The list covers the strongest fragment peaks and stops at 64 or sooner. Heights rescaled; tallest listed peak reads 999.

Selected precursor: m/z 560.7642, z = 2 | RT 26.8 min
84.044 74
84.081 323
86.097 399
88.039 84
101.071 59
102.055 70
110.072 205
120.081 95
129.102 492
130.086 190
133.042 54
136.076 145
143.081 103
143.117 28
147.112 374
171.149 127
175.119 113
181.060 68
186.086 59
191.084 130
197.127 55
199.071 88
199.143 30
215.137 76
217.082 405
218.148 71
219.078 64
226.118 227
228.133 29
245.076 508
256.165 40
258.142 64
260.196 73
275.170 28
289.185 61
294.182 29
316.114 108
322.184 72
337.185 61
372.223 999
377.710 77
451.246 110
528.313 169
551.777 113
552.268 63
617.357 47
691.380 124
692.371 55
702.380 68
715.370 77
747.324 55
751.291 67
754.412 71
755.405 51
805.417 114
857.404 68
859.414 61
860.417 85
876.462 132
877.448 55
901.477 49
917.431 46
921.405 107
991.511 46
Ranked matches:
* DEANYGVPQK, probability 0.90
Modifications: none
Elemental formula: C48H73N13O18
Monoisotopic mass: 1119.5197 Da
Explained intensity: 59%
Backbone bonds with an ion: 7 of 9
From protein: Small ribosomal subunit protein RACK1 (100117752, A0A7M7QRJ8)
Interpreted peaks:
84.044 74 imm(E-H2O)
84.081 323 imm(K-NH3)
86.097 399 ?
88.039 84 a_1
101.071 59 imm(Q)
102.055 70 imm(E)
110.072 205 ?
120.081 95 ?
129.102 492 y_1-H2O
130.086 190 y_1-NH3
133.042 54 ?
136.076 145 imm(Y)
143.081 103 ?
143.117 28 ?
147.112 374 y_1
171.149 127 ?
175.119 113 ?
181.060 68 ?
186.086 59 int(AN)
191.084 130 ?
197.127 55 int(VP)
199.071 88 ?
199.143 30 ?
215.137 76 ?
217.082 405 a_2
218.148 71 ?
219.078 64 ?
226.118 227 int(PQ)
228.133 29 ?
245.076 508 b_2
256.165 40 ?
258.142 64 y_2-NH3
260.196 73 ?
275.170 28 y_2
289.185 61 ?
294.182 29 ?
316.114 108 b_3
322.184 72 ?
337.185 61 ?
372.223 999 y_3
377.710 77 ?
451.246 110 ?
528.313 169 y_5
551.777 113 ?
552.268 63 ?
617.357 47 ?
691.380 124 y_6
692.371 55 ?
702.380 68 ?
715.370 77 ?
747.324 55 ?
751.291 67 ?
754.412 71 ?
755.405 51 ?
805.417 114 y_7
857.404 68 ?
859.414 61 ?
860.417 85 ?
876.462 132 y_8
877.448 55 ?
901.477 49 ?
917.431 46 ?
921.405 107 ?
991.511 46 ?

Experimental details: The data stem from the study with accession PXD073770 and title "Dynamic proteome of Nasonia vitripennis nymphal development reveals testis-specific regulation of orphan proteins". Organism: Nasonia vitripennis. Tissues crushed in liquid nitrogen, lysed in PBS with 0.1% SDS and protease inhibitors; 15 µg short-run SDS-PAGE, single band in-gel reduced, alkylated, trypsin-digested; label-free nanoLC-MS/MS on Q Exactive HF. Digestion was done with trypsin. Run on Q Exactive HF.